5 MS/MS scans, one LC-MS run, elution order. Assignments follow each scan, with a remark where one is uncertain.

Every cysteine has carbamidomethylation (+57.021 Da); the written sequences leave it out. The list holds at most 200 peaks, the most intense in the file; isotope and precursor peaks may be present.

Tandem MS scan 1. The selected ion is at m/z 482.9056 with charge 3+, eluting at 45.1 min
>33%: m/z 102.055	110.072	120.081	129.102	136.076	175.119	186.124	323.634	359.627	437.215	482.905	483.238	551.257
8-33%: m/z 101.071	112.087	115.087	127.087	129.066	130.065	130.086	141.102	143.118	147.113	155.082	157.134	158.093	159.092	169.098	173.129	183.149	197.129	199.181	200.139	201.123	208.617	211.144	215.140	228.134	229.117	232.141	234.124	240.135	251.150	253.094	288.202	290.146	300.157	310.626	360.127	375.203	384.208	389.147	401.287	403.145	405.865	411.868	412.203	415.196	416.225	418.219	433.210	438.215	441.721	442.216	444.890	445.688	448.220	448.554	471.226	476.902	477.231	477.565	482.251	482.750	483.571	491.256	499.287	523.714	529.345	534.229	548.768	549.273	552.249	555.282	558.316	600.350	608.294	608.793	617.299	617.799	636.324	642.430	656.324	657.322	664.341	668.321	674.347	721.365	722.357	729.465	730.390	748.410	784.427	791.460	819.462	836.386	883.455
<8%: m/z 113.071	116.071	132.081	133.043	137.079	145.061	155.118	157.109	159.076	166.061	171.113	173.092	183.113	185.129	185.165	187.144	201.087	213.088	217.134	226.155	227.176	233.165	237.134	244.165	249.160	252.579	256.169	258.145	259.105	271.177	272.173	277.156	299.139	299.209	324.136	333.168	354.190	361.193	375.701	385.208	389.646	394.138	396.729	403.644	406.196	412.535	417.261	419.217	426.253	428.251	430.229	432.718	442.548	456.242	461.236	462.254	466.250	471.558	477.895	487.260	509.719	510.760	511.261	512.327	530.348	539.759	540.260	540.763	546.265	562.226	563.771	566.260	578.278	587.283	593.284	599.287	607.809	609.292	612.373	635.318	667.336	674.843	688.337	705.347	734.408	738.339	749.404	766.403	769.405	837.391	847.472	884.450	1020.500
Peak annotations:
101.071,immonium Q
110.072,immonium H
112.087,immonium R-17
157.109,y1-18
158.093,y1-17
175.119,y1
186.124,a2
271.177,y2-17
288.202,y2
333.168,b3-18
359.627,b6(2+)
360.127,b6(2+)+i
394.138,b7-18(2+)
401.287,y3
403.145,b7(2+)
403.644,b7(2+)+i
411.868,y10(3+)
412.203,y10(3+)+i
412.535,y10(3+)+2i
432.718,y7-18(2+)
433.210,y7-17(2+)
441.721,y7(2+)
444.890,y11(3+)
476.902,p-18(3+)
477.231,p-17(3+)
477.565,p-17(3+)+i
477.895,p-17(3+)+2i
482.905,p(3+)
483.238,p(3+)+i
483.571,p(3+)+2i
491.256,y8(2+)
523.714,b9(2+)
529.345,y4
530.348,y4+i
539.759,y9-18(2+)
540.260,y9-17(2+)
540.763,y9-17(2+)+i
548.768,y9(2+)
549.273,y9(2+)+i
608.294,y10-18(2+)
608.793,y10-18(2+)+i
609.292,y10-18(2+)+2i
617.299,y10(2+)
617.799,y10(2+)+i
642.430,y5
729.465,y6
Suggested sequence: NVHDVDSLQLIR and a calcium ion in place of two protons (+37.947 Da), position not fixed by the fragments
P(correct): 0.90
Other candidates: none found
Observed mass: 1445.695 Da

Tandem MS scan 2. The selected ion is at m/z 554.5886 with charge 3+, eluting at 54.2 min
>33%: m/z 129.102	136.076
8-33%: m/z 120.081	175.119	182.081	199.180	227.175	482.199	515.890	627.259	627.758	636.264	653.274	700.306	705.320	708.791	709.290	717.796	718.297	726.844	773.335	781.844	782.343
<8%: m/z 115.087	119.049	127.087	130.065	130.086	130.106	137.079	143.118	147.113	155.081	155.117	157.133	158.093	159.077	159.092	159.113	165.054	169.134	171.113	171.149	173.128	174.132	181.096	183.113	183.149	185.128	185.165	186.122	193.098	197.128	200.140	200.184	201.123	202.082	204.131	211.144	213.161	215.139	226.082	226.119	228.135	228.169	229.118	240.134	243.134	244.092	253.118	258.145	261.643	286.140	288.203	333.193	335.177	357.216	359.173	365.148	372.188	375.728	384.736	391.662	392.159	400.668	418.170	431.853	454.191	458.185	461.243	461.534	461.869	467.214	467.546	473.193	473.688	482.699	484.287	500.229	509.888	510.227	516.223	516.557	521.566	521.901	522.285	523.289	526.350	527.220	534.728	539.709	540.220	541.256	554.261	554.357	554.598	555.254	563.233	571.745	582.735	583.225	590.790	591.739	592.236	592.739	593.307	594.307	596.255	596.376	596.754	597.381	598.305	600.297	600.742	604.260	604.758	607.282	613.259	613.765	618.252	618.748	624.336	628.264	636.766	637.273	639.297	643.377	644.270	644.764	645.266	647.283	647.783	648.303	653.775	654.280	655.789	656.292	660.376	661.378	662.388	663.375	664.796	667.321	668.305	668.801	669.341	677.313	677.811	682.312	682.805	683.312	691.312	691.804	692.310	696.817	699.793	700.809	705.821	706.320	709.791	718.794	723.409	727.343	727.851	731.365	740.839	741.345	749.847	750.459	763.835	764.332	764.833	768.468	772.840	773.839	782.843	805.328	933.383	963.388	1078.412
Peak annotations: nothing assigned
Suggested sequence: no peptide assigned
Observed mass: 1660.744 Da

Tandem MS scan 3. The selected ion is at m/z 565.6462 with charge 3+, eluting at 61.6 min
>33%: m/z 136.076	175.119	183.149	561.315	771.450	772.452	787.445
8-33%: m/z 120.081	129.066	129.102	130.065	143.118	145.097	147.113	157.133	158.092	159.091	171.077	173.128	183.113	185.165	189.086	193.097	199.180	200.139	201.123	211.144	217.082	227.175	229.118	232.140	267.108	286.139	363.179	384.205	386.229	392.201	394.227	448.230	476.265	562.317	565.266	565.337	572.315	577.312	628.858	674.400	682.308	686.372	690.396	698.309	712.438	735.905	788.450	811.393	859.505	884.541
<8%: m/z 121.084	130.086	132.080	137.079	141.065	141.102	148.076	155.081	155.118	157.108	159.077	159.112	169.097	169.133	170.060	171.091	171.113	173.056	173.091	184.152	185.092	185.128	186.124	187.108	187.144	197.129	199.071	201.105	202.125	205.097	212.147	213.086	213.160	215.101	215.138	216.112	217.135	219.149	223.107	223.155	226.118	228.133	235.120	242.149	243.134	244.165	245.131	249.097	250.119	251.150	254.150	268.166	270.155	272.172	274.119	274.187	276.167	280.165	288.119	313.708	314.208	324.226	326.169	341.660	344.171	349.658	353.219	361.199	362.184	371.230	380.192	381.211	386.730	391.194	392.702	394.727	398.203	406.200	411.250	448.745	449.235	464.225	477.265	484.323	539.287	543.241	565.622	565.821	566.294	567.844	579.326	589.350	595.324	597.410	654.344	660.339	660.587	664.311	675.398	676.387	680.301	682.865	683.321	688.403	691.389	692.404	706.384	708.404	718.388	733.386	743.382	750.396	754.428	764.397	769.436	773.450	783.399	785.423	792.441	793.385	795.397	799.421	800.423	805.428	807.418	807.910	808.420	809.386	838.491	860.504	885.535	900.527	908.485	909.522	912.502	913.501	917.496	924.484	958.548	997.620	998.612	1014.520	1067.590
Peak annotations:
157.108,y1-18
158.092,y1-17
159.091,immonium W
175.119,y1
189.086,a2
199.071,b2-18
217.082,b2
288.119,b3
314.208,internal LLS
324.226,internal LLP
344.171,y2-17
349.658,b6(2+)
361.199,y2
386.229,y6(2+)
386.730,y6(2+)+i
398.203,b4-18
406.200,b7(2+)
448.230,y3
449.235,y3+i
561.315,y4
562.317,y4+i
674.400,y5
675.398,y5+i
680.301,b6-18
698.309,b6
754.428,y6-17
771.450,y6
772.452,y6+i
773.450,y6+2i
783.399,a7
793.385,b7-18
811.393,b7
884.541,y7
924.484,b8
997.620,y8
Suggested sequence: TDAKEH[+15.9949]LLPLLSWR
P(correct): 0.70
Other candidates: other (0.30)
Observed mass: 1693.917 Da

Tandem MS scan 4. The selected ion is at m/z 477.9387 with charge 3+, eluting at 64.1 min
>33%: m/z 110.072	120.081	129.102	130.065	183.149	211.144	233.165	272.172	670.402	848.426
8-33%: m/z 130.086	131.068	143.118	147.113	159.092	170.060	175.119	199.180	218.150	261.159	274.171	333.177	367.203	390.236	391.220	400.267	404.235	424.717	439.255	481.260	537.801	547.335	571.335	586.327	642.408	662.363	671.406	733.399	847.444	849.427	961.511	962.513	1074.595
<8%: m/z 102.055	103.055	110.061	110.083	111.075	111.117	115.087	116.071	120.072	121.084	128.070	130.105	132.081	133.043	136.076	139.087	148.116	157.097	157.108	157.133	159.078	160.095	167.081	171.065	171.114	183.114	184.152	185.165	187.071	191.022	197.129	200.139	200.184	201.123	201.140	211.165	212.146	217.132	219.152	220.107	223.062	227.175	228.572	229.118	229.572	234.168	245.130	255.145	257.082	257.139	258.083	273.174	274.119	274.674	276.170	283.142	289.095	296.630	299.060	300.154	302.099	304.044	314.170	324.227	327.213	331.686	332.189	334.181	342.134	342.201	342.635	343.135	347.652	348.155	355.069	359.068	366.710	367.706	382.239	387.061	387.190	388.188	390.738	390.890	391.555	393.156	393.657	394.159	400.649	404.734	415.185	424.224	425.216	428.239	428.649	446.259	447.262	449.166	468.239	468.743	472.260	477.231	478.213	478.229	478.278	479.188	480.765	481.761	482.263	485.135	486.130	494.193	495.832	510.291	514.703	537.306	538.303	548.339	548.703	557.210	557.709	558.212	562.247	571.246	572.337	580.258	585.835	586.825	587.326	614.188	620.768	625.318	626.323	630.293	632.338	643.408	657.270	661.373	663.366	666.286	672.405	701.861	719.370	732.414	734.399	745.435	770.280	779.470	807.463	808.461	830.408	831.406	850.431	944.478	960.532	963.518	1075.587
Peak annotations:
120.081,immonium F
121.084,immonium F+i
157.108,y1-18
175.119,y1
233.165,a2
234.168,a2+i
255.145,y2-17
261.159,b2
272.172,y2
273.174,y2+i
274.171,y4(2+)
274.674,y4(2+)+i
300.154,internal IDA
302.099,internal DAN[+0.9840]
324.227,internal PLI
331.686,y5(2+)
342.201,internal LID
367.203,y6(2+)
367.706,y6(2+)+i
391.220,y10(3+)
391.555,y10(3+)+i
400.267,y3
415.185,internal IDAN[+0.9840]
424.717,y7(2+)
425.216,y7(2+)+i
439.255,internal PLID
449.166,internal DAN[+0.9840]F
472.260,p-17(3+)
481.260,y8(2+)
481.761,y8(2+)+i
482.263,y8(2+)+2i
510.291,internal PLIDA
537.801,y9(2+)
538.303,y9(2+)+i
547.335,y4
548.339,y4+i
586.327,y10(2+)
586.825,y10(2+)+i
587.326,y10(2+)+2i
625.318,internal PLIDAN[+0.9840]
626.323,internal PLIDAN[+0.9840]+i
662.363,y5
663.366,y5+i
733.399,y6
734.399,y6+i
830.408,y7-18
831.406,y7-17
848.426,y7
849.427,y7+i
850.431,y7+2i
944.478,y8-17
961.511,y8
962.513,y8+i
963.518,y8+2i
1074.595,y9
Suggested sequence: LFPLIDAN[+0.9840]FKPR
P(correct): 0.50
Other candidates: LFPIIDAN[+0.9840]FKPR (0.50)
The sequence fits with Ile and with Leu.
Observed mass: 1430.794 Da

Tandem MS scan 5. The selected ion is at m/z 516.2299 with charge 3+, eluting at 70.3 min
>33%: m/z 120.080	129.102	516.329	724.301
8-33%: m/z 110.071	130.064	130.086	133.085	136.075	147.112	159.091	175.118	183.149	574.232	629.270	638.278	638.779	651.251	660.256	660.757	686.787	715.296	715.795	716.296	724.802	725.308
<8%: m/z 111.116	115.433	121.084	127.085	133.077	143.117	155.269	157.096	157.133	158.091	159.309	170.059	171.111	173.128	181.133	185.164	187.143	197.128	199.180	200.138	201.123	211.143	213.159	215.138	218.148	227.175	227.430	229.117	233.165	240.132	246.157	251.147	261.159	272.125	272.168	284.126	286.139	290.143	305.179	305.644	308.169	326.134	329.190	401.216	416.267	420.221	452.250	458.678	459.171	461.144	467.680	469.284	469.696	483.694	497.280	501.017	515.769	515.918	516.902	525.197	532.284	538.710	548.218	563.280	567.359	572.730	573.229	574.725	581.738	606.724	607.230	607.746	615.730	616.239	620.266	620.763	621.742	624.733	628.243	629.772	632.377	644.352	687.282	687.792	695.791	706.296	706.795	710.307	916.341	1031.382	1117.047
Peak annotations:
120.080,immonium F
121.084,immonium F+i
129.102,a2
130.086,y1-17
147.112,y1
157.096,b2
159.091,immonium W
199.180,internal LL-28
200.138,y2-18
201.123,y2-17
218.148,y2
227.175,internal LL
229.117,internal DL
272.125,b3
286.139,internal GDL
305.179,y3
452.250,y4
458.678,y7-18(2+)
459.171,y7-17(2+)
467.680,y7(2+)
525.197,y8(2+)
563.280,y5-18
572.730,y9-18(2+)
573.229,y9-18(2+)+i
581.738,y9(2+)
629.270,y10-18(2+)
629.772,y10-18(2+)+i
638.278,y10(2+)
638.779,y10(2+)+i
686.787,y11-18(2+)
687.282,y11-18(2+)+i
695.791,y11(2+)
715.296,y12-18(2+)
715.795,y12-18(2+)+i
716.296,y12-18(2+)+2i
724.301,y12(2+)
724.802,y12(2+)+i
725.308,y12(2+)+2i
916.341,y7-18
1031.382,y8-18
Suggested sequence: VGDLLDWEEFSAK and a calcium ion in place of two protons (+37.947 Da), position not fixed by the fragments
P(correct): 0.90
Other candidates: none found
Observed mass: 1545.668 Da

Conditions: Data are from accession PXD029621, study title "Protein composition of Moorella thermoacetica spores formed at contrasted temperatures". Source species: Moorella thermoacetica ATCC 39073. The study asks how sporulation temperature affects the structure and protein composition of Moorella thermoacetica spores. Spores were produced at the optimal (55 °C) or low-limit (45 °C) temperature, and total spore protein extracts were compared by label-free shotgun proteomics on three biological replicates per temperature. Enzyme used for proteolysis: trypsin. For these measurements the instrument was Exactive Plus and fragmentation was done by HCD.